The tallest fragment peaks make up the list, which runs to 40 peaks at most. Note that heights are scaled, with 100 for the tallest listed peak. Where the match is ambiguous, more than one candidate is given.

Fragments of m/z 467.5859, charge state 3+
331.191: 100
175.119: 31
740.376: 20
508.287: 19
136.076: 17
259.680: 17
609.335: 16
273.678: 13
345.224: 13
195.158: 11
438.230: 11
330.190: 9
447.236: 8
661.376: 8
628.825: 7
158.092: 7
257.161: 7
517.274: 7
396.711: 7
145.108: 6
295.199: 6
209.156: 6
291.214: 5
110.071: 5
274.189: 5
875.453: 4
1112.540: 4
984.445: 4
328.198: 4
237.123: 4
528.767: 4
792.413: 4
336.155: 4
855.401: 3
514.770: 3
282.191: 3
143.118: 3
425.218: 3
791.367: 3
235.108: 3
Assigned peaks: 175.119 = y1 +R, 274.189 = y2 +V, 345.224 = y3 +A, 508.287 = y4 +Y, 609.335 = y5 +T, 740.376 = y6 +M, 855.401 = y7 +D, 984.445 = y8 +E, 209.156 = b1 2+ +[iTRAQ4plex]-K[iTRAQ4plex], 273.678 = b2 2+ +E, 661.376 = b3 +D, 331.191 = b3 2+, 792.413 = b4 +M, 396.711 = b4 2+, 447.236 = b5 2+ +T, 528.767 = b6 2+ +Y, 158.092 = y1-NH3, 257.161 = y2-NH3, 328.198 = y3-NH3, 875.453 = b5-H2O, 438.230 = b5-H2O 2+, 235.108 = int YA, 336.155 = int TYA, 136.076 = imm(Y), 145.108 = tag ion
Likeliest peptide: [iTRAQ4plex]-K[iTRAQ4plex]EDMTYAVR
Probability correct: 0.99
Modified residues: an iTRAQ 4-plex tag on the N-terminus and an iTRAQ 4-plex tag on K1 | Molecular formula: C55[13C]6H101N15[15N]2O18S | Monoisotopic mass: 1399.7373 Da | Precursor error: -1.0 ppm | Precursor neutral mass: 1399.736 Da

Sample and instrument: The origin of the sample is Mus musculus. Conditions of this sample: material: sperm; itraq mix: Cmtm4 knockout and wild type. Proteins were proteolysed with trypsin. What were the spectra measured on? Q Exactive.